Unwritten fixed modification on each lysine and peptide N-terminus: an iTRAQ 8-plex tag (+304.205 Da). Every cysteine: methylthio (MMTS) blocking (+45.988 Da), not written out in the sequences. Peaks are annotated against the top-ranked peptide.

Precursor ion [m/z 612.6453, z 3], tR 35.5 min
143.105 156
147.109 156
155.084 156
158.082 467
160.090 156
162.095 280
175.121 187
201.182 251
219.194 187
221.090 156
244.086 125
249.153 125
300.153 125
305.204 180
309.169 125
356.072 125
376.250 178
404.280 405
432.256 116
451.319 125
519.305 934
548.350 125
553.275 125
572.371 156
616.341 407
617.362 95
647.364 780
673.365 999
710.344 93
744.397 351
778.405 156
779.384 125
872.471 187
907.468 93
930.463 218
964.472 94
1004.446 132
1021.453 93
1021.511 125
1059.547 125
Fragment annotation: y1 +R 175.12, y4 +ASV 432.26, y6 +PS 616.34, y7 +G 673.37, y8 +A 744.40, y10 +GA 872.47, b1 +V 404.28, b2 +D 519.31, b3 +Q 647.36, b4 +M 778.41, b6 +EG 964.47, b7 +G 1021.51
First choice: VDQMEGGAAGPSASVR (confidence 99%)
Modifications: only the fixed ones
Molecular formula: C68[13C]7H126N23[15N]O27S
Calculated mass: 1834.9150 Da
Precursor error: -0.5 ppm
Matched intensity: 52%
Bonds covered: 11 of 15
Order taken from the database: E5-G6, P11-S12, A13-V15

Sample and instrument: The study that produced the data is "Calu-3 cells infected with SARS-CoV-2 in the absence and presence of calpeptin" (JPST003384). Organism(s): Homo sapiens. Digestion: trypsin. Spectra were acquired on TripleTOF 5600.